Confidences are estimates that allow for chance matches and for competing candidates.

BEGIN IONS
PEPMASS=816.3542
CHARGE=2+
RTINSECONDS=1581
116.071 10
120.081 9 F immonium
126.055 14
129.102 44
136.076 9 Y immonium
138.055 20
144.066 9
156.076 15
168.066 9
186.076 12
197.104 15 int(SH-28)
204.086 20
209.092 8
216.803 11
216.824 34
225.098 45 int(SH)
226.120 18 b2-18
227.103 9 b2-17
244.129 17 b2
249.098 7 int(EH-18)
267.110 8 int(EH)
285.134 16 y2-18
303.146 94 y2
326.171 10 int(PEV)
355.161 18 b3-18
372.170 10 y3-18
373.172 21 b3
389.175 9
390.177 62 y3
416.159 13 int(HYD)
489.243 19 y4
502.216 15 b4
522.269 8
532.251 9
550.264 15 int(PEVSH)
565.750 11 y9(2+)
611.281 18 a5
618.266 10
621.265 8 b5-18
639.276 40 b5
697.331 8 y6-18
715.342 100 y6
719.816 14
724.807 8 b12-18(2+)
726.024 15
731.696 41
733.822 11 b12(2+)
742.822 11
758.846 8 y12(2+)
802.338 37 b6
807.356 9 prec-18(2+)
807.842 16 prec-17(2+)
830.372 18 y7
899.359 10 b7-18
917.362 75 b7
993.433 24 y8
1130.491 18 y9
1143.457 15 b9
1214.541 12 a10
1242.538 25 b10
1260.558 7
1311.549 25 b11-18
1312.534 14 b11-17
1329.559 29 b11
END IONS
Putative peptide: DKEEHYDPEVSHF, probability 99%
Calculated monoisotopic mass: 1630.6900 Da | Precursor mass error: +2.4 ppm | Intensity explained: 75% | Backbone bonds with an ion: 11 of 12 | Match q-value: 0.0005 | Protein match: Ferritin (HERILL_LOCUS8194, A0A7R8UQX7) | Species: Hermetia illucens | Residues the ladder does not order: P8-E9

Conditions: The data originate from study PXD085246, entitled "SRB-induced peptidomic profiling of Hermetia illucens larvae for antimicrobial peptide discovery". This sample is of Hermetia illucens origin. Experimental condition: material: whole larvae; time: fifth-instar larvae, 24 h after challenge; treatment: untreated control; extract: 8 M urea lysate, ultrafiltration filtrate (peptides). Enzyme: none (no digestion step). The instrument was Q Exactive HF-X, and the fragmentation method was HCD.